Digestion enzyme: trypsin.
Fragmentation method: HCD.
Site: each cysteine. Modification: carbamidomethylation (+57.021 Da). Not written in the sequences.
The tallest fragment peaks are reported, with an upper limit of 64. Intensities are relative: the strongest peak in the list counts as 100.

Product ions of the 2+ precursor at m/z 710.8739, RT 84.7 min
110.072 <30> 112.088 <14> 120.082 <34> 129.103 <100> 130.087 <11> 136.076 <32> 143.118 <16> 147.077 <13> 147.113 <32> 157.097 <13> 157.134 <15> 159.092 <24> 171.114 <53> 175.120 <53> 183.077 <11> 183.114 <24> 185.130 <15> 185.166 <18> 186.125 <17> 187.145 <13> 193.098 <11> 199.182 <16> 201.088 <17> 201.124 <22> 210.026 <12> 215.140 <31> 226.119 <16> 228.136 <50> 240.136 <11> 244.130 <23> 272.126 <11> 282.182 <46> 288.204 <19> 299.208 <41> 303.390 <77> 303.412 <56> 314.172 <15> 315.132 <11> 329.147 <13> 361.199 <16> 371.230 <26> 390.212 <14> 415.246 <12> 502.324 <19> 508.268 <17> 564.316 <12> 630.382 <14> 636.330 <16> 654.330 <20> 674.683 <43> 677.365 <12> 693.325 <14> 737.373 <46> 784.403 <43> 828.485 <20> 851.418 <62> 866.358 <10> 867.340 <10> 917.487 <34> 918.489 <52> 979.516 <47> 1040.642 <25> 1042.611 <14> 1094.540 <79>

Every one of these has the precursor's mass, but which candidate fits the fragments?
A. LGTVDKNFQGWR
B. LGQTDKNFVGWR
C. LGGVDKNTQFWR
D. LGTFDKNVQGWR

Which one? C, LGGVDKNTQFWR.

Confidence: 0.99
What each peak is: immonium R-NH3 (112.088) | immonium F (120.082) | a2 (143.118) | immonium W (159.092) | b2 (171.114) | y1 (175.120) | b3 (228.136) | int(GVD) (272.126) | int(GGVD) (329.147) | y2 (361.199) | y3 (508.268) | y4 (636.330) | y11++ (654.330) | y5 (737.373) | y6 (851.418) | y7 (979.516) | y8 (1094.540)